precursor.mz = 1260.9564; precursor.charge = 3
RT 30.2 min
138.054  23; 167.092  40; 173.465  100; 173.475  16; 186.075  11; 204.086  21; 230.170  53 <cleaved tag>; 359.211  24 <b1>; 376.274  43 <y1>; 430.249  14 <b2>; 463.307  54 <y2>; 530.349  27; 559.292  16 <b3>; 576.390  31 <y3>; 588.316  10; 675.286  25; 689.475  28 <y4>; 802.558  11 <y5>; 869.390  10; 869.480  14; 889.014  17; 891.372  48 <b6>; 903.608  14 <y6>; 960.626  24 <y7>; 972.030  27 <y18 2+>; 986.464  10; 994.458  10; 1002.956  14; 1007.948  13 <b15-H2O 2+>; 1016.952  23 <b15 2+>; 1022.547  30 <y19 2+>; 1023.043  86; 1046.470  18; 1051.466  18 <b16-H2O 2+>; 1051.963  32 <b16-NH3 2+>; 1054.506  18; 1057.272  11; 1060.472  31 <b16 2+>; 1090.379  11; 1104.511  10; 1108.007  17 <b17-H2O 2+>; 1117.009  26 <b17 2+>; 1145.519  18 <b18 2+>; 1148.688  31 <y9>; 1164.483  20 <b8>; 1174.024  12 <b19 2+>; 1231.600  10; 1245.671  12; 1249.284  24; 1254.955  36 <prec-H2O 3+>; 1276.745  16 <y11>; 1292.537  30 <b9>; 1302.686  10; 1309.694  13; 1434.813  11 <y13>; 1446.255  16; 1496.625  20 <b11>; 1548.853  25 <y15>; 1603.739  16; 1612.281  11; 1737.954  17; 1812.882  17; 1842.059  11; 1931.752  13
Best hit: (+229.16)-EAEGC(+57.02)DC(+57.02)LQGFQITH(+57.02)SLGGGTGAGMGTLLISK(+229.16), highly likely, 90%
Modifications: a TMT 6/10/11-plex tag on the N-terminus, carbamidomethylation on C5, carbamidomethylation on C7, carbamidomethylation on H15 and a TMT 6/10/11-plex tag on K32; Calculated monoisotopic mass: 3779.8687 Da; Mass error: -5.6 ppm; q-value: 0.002; Observed mass: 3779.847 Da; Stretches of unproven order: G4-D6, C7-L8, G10-F11, Q12-I13, G20-T21, G22-A23, G24-M25

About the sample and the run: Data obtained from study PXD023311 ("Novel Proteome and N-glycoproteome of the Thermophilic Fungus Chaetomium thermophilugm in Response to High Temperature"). Taxon: Thermochaetoides thermophila. Sample details: strain: CGMCC 3.17990; material: mycelium; medium: CCM medium; time: 3 days growth; temperature: 30, 50 and 55 °C mixed in one TMT set; fraction: 7. Protein digestion was performed with trypsin. Tandem mass spectra were obtained on Q Exactive Plus by means of HCD fragmentation.